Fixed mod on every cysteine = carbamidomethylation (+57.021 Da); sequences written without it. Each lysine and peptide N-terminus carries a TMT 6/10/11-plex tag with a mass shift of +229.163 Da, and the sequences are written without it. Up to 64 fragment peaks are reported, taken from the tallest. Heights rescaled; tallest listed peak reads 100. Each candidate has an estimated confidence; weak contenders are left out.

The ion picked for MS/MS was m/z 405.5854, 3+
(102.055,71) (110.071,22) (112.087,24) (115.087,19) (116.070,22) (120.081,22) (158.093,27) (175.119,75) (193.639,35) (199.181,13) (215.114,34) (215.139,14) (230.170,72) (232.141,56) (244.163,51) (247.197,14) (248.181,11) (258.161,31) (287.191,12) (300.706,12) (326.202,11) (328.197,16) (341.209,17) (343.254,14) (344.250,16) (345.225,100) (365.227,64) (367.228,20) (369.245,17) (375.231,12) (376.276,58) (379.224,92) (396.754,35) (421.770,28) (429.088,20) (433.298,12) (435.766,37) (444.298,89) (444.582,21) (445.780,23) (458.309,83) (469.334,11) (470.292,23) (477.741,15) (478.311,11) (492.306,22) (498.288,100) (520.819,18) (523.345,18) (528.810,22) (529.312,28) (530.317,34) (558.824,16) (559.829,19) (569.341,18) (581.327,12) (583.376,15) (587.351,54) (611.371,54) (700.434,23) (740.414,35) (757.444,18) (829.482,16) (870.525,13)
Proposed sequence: RELELLGR, probability 99%
PTMs: only the fixed ones
Formula: C50[13C]4H96N15[15N]O15
Calculated mass: 1213.7346 Da
Explained intensity: 56%
Bond coverage: 7 of 7
Neutral mass: 1213.734 Da
Annotated peaks:
immonium E: 102.055
immonium R-17: 112.087
y1-17: 158.093
y1: 175.119
b1^2: 193.639
y2-17: 215.114
intact tag: 230.170
y2: 232.141
b2^2: 258.161
y3-17: 328.197
y3: 345.225
b4^2: 379.224
b5^2: 435.766
y4: 458.309
b6^2: 492.306
b2-17: 498.288
b7^2: 520.819
y5-18: 569.341
y5: 587.351
b3-17: 611.371
y6: 700.434
b4-17: 740.414
b4: 757.444
y7: 829.482
b5: 870.525

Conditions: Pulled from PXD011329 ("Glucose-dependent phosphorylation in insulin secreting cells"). Species: Rattus norvegicus. The sample: strain: INS-1E; material: cell lysate; medium: Krebs-Ringer bicarbonate HEPES buffer; multiplexed conditions: high glucose 16.7 mM and low glucose 2.5 mM at 5, 30 and 60 min. Enzymatic digestion was performed using trypsin. Mass spectrometer used: LTQ Orbitrap Elite.